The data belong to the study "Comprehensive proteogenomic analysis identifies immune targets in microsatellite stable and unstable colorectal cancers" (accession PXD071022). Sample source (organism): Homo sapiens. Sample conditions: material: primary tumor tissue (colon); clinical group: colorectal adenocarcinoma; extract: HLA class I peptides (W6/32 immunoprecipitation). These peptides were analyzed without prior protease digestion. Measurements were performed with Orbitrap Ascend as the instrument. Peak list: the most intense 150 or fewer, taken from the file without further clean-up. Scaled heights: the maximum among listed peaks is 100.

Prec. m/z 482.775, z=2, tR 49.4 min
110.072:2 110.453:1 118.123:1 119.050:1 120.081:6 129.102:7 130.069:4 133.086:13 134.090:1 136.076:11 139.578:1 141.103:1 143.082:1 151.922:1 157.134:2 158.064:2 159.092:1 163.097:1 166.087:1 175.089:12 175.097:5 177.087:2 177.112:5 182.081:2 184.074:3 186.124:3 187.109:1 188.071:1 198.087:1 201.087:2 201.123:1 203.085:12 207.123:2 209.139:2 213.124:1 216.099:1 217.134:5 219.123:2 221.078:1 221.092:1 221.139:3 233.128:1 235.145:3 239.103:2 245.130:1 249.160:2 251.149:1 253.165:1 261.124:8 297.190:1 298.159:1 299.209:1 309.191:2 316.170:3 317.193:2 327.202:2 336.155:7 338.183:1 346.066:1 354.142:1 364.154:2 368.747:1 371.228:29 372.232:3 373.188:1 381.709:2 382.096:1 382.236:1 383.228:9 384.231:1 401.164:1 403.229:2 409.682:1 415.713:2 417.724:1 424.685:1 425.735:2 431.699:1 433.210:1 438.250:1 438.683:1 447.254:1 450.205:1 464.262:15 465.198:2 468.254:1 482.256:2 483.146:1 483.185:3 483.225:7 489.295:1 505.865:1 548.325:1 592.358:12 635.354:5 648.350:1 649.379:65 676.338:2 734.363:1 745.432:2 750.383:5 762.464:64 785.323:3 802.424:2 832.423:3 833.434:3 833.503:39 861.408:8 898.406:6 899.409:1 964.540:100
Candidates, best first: {"MALGKFRAA": "99%"}
Mods: none; Molecular formula: C43H73N13O10S; Monoisotopic mass: 963.5324 Da; Intensity explained: 59%; Bonds covered: 7 of 8; Protein: Serine/threonine-protein phosphatase 5 (PPP5C, P53041); Precursor neutral mass: 963.535 Da
Identified fragments: [(964.540, "p"), (649.379, "y6"), (762.464, "y7"), (833.503, "y8"), (464.262, "y4"), (592.358, "y5"), (175.089, "a2"), (203.085, "b2"), (120.081, "imm F"), (316.170, "b3"), (186.124, "internal-GK"), (745.432, "y7-NH3"), (317.193, "y3"), (489.295, "internal-GKFR"), (648.350, "b6"), (438.250, "b8++"), (251.149, "b5++"), (373.188, "b4"), (143.082, "y2-H2O"), (298.159, "b3-H2O"), (299.209, "internal-LGK")]